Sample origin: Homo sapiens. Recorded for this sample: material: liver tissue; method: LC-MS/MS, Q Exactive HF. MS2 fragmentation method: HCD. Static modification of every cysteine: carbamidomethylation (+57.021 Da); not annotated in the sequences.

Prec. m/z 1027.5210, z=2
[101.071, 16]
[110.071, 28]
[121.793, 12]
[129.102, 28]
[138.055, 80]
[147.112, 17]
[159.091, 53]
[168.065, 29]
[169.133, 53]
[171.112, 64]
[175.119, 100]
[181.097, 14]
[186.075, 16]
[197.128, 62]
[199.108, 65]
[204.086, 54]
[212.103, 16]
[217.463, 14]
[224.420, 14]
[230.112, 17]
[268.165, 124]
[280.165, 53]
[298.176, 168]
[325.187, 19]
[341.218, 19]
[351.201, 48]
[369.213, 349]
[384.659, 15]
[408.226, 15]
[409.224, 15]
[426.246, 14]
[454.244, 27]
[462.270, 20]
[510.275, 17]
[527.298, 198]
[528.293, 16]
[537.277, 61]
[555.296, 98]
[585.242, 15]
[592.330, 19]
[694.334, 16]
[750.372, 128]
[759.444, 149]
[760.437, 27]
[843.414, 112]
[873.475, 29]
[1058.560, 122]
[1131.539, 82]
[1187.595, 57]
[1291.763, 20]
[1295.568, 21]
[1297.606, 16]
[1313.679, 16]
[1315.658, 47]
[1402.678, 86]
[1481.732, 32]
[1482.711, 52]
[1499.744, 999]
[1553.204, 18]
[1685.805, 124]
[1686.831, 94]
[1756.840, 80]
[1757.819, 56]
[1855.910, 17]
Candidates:
#1 TPVAWPSQEGQNPSLSSIR (confident, 99%)
Elemental formula: C89H140N26O30
Calculated monoisotopic mass: 2053.0229 Da
Intensity explained: 82%
Source protein: Carbamoyl-phosphate synthase [ammonia], mitochondrial (CPS1, P31327)
Protein positions: 1406-1424
Observed mass: 2053.027 Da
Peak identities: 175.119 is y1 +R, 462.270 is y4 +SSI, 759.444 is y7 +PSL, 873.475 is y8 +N, 1058.560 is y10 +GQ, 1187.595 is y11 +E, 1315.658 is y12 +Q, 1402.678 is y13 +S, 1499.744 is y14 +P, 750.372 is y14++, 1685.805 is y15 +W, 843.414 is y15++, 1756.840 is y16 +A, 1855.910 is y17 +V, 199.108 is b2 +TP, 298.176 is b3 +V, 369.213 is b4 +A, 555.296 is b5 +W, 1481.732 is y14-H2O, 1482.711 is y14-NH3, 181.097 is b2-H2O, 280.165 is b3-H2O, 351.201 is b4-H2O, 537.277 is b5-H2O, 171.112 is a2, 341.218 is a4, 527.298 is a5, 169.133 is int(PV-CO), 197.128 is int(PV), 212.103 is int(NP), 268.165 is int(PVA), 454.244 is int(PVAW), 101.071 is immonium Q, 159.091 is immonium W